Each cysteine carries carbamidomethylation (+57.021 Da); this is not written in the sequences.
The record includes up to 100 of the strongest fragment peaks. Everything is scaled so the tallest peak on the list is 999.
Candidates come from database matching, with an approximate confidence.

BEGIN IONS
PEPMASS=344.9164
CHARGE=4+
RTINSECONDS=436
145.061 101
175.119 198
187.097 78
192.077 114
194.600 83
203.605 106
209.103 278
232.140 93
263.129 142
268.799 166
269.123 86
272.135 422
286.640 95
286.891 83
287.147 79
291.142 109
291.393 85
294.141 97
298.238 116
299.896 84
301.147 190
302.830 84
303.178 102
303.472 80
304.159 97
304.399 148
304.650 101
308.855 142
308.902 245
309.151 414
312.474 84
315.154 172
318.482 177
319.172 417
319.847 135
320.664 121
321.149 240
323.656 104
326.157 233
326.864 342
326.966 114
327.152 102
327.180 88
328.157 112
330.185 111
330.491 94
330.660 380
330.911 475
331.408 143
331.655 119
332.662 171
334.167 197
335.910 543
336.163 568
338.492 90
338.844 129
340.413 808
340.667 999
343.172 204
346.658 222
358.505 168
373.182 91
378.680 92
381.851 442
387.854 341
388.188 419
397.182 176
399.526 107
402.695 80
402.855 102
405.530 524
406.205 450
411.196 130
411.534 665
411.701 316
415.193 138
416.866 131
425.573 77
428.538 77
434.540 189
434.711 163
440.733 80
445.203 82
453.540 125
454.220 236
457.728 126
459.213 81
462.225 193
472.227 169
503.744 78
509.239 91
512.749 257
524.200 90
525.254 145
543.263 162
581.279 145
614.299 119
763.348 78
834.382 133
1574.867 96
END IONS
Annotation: 340.667 (parent-H2O++++ isotope), 340.413 (parent-H2O++++), 411.534 (y12+++), 330.911 (y13++++ isotope), 406.205 (y4), 272.135 (y5++), 388.188 (y11+++ isotope), 319.172 (y3), 330.660 (y13++++), 387.854 (y11+++), 411.701 (y8++), 512.749 (y10++), 308.902 (y12++++), 346.658 (b7++), 343.172 (y7++), 175.119 (y1), 334.167 (y7-H2O++), 462.225 (y9++), 397.182 (int SAHT), 543.263 (y5), 525.254 (y5-H2O), 581.279 (y11++), 263.129 (y5-H2O++), 834.382 (b9), 411.196 (int AHTT), 614.299 (y6), 291.142 (y11++++), 203.605 (y4++), 145.061 (b2), 232.140 (y2), 269.123 (b6-H2O++), 291.393 (y11++++ isotope), 194.600 (y4-H2O++), 402.695 (y8-H2O++), 763.348 (b8), 503.744 (y10-H2O++)
Rank 1: GSAHTTHAAHSSGR [99%]
Mods: none
Elemental formula: C54H85N23O20
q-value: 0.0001
Protein: AP2 domain transcription factor AP2III-2 (AP2III2, S8FDR0)
Organism: Toxoplasma gondii
Precursor neutral mass: 1375.636 Da
Residues whose order the peaks leave open: none

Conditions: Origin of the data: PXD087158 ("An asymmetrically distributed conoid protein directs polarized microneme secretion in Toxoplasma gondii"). Species sampled: Toxoplasma gondii ME49. Experimental condition: extract: streptavidin enrichment of biotinylated proteins, in-gel tryptic digest. Proteolysis was carried out with trypsin.